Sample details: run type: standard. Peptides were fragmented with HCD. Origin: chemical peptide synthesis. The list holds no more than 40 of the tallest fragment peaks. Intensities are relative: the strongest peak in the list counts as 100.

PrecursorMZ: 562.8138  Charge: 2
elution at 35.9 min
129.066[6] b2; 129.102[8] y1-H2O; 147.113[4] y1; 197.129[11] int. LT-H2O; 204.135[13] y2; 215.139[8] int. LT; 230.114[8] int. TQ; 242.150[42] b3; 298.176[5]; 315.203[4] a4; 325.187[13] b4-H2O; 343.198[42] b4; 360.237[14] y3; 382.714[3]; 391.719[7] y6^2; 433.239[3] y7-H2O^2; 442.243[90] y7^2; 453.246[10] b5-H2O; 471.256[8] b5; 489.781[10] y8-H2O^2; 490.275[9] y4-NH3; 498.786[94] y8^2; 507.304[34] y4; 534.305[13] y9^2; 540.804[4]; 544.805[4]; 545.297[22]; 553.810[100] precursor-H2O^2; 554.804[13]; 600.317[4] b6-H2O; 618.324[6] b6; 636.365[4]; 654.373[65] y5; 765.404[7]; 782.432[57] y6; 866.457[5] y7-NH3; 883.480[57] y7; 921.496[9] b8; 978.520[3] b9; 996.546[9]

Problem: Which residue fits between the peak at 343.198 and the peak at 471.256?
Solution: The gap equals 128.058 and corresponds to glutamine (Q), which has a residue mass of 128.059.

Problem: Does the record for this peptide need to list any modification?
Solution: Nope.

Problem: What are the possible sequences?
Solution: GALTQFFRGK
Posterior probability: 99%

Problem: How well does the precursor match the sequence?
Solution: Compared with the calculated m/z (562.8142), the error amounts to -0.7 ppm.

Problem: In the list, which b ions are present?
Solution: b2, b3, b4, b5, b6, b8 and b9.

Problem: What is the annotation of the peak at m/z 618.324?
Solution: The peak at m/z 618.324 is assigned to b6, which represents the first 6 residues (GALTQF), charge 1+.

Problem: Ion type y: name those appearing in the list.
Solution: y1, y2, y3, y4, y5, y6, y7, y8 and y9.